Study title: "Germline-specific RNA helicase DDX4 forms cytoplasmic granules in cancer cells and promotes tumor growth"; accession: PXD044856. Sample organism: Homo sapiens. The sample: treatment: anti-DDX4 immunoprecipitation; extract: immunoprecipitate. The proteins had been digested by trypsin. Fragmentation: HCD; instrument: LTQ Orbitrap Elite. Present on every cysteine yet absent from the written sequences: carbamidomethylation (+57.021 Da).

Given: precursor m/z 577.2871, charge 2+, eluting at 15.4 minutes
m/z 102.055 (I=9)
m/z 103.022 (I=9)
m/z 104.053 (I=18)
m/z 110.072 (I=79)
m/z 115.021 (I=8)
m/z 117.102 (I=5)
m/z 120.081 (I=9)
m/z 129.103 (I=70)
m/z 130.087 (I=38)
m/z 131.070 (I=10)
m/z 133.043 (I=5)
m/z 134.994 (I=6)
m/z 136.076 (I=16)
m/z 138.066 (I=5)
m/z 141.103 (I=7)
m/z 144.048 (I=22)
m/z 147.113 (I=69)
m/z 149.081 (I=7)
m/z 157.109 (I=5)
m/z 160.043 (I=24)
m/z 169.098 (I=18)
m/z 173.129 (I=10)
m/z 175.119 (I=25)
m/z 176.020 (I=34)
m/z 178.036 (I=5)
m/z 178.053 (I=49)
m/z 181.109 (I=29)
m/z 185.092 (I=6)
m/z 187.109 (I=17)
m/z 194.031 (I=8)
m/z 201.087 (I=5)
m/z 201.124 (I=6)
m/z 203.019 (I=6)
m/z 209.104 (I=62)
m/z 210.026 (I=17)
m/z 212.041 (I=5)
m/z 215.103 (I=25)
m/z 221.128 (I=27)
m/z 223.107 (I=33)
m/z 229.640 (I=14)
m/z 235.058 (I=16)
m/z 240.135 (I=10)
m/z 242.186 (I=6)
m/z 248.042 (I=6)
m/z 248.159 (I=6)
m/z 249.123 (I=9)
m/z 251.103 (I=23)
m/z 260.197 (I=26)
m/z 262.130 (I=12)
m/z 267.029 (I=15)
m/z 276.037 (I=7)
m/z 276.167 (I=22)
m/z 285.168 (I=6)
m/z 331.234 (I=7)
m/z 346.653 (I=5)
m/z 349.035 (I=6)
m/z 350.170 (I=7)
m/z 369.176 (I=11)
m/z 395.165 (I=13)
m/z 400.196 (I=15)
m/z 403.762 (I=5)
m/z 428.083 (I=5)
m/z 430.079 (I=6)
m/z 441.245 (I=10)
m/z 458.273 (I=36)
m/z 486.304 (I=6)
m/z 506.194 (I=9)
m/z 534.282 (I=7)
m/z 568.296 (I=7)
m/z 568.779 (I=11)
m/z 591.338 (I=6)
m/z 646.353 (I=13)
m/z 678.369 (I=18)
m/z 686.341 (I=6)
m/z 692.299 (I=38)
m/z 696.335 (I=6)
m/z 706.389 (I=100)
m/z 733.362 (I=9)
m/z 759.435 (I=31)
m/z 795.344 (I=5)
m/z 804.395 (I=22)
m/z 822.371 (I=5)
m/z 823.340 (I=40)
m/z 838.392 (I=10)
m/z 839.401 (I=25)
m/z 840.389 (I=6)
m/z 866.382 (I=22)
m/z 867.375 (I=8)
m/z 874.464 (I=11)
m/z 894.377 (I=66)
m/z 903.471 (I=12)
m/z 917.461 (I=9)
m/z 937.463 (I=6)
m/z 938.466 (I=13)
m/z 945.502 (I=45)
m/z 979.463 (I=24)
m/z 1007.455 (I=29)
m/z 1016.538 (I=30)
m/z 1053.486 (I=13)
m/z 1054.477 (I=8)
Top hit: RQDYEMALK
Estimated probability: 99%
Precursor mass error: -0.1 ppm | Cleavages seen: 6 of 8 | Protein: Probable helicase with zinc finger domain (HELZ, P42694) | Position in protein: 19-27 | Order taken from the database: R1-Q2, Y4-E5
Peak assignments:
* 147.113 = y1 +K
* 260.197 = y2 +L
* 331.234 = y3 +A
* 285.168 = b2 +RQ
* 400.196 = b3 +D
* 692.299 = b5 +YE
* 346.653 = b5++
* 823.340 = b6 +M
* 894.377 = b7 +A
* 1007.455 = b8 +L
* 129.103 = y1-H2O
* 130.087 = y1-NH3
* 242.186 = y2-H2O
* 369.176 = y6-NH3++
* 979.463 = y8-H2O
* 795.344 = a6
* 866.382 = a7
* 568.779 = p-NH3++
* 102.055 = E immonium
* 104.053 = M immonium
* 136.076 = Y immonium